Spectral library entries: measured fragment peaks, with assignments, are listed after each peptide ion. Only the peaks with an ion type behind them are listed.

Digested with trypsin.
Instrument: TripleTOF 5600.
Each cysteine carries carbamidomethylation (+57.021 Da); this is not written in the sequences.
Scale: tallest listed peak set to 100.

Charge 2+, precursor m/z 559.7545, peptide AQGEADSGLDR
175.117	3	y1
183.075	7	b2-NH3
200.104	19	b2
240.102	2	b3-NH3
257.121	4	b3
290.146	1	y2
369.146	3	b4-NH3
403.227	2	y3
440.171	1	b5-NH3
460.247	5	y4
547.282	22	y5
551.245	3	precursor-NH3++
662.306	16	y6
733.345	30	y7
862.388	10	y8
901.395	4	y9-H2O
919.403	100	y9
1029.470	5	y10-H2O
1030.440	8	y10-NH3
1047.467	2	y10
Match confidence: 0.99

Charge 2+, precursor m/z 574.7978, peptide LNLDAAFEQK
129.101	6	y1-H2O
147.112	8	y1
211.105	16	b2-NH3
228.132	67	b2
257.159	7	y2-H2O
275.166	15	y2
341.215	9	b3
343.159	10	int. NLD
386.204	17	y3-H2O
404.213	13	y3
405.173	7	int. FEQ
439.214	15	b4-NH3
456.244	7	b4
510.252	5	b5-NH3
534.247	6	y4-NH3
551.281	30	y4
598.319	6	b6
622.317	27	y5
676.327	5	y6-NH3
693.356	66	y6
808.384	82	y7
921.470	100	y8
1018.474	7	y9-NH3
1035.513	31	y9
1148.593	25	precursor
Match confidence: 0.99

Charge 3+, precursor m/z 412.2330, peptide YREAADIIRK
136.075	3	immonium Y
147.113	3	y1
270.191	2	int. IR
286.186	3	y2-NH3
303.143	6	b2-NH3
303.214	10	y2
320.171	5	b2
357.190	2	int. REA
398.288	2	y3-H2O
399.275	4	y3-NH3
416.299	57	y3
421.223	5	a3
432.190	2	b3-NH3
449.213	12	b3
492.255	7	a4
498.302	2	int. DIIR
503.226	3	b4-NH3
512.357	2	y4-NH3
520.253	3	b4
529.383	47	y4
563.294	8	a5
591.289	20	b5
626.403	4	y5-H2O
644.410	5	y5
706.315	100	b6
715.446	4	y6
819.401	8	b7
1071.619	2	y9
1088.590	7	b9
Match confidence: 0.99

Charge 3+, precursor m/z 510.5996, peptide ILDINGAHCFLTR
110.071	2	immonium H
175.119	2	y1
199.179	22	a2
201.122	8	int. LD-CO
227.174	13	b2
229.118	5	int. LD
259.139	1	y2-NH3
276.165	3	y2
298.097	2	int. HC
342.202	7	b3
343.162	1	int. DIN
389.250	4	y3
400.183	3	int. DING
417.210	5	y6++
481.239	5	y8++
536.322	6	y4
586.293	2	y10-NH3++
643.316	3	y11-H2O++
643.803	5	y11-NH3++
679.326	1	y5-NH3
696.347	21	y5
699.859	2	y12-H2O++
700.346	3	y12-NH3++
833.405	24	y6
904.449	7	y7
961.468	16	y8
1058.484	5	y9-NH3
1075.510	15	y9
1188.597	15	y10
1303.626	100	y11
1416.705	41	y12
Match confidence: 0.99